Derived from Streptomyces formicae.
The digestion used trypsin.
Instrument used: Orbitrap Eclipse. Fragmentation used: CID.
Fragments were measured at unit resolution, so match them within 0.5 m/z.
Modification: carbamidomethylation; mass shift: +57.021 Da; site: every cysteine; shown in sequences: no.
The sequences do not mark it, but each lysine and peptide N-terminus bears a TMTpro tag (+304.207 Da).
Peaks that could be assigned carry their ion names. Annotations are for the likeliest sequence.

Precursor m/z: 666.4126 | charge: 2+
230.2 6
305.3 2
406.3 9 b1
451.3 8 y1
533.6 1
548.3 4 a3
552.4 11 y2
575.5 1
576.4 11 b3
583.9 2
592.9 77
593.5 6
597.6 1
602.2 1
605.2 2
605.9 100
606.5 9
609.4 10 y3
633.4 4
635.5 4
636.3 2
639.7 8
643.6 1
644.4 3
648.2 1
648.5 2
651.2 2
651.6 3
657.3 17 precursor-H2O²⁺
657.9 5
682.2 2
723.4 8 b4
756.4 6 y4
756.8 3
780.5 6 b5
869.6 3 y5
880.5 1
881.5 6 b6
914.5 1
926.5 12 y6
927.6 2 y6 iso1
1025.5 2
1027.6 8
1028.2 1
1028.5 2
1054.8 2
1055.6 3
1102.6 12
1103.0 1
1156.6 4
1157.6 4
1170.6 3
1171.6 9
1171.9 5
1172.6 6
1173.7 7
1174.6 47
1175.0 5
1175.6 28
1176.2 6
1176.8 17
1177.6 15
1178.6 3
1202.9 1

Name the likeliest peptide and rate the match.
TGLFGTK
Estimated confidence: confident, 99%

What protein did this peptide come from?
PRC-barrel domain-containing protein (KY5_6535, A0A291QJC0), residues 48 to 54.

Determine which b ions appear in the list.
b1, b3, b4, b5 and b6.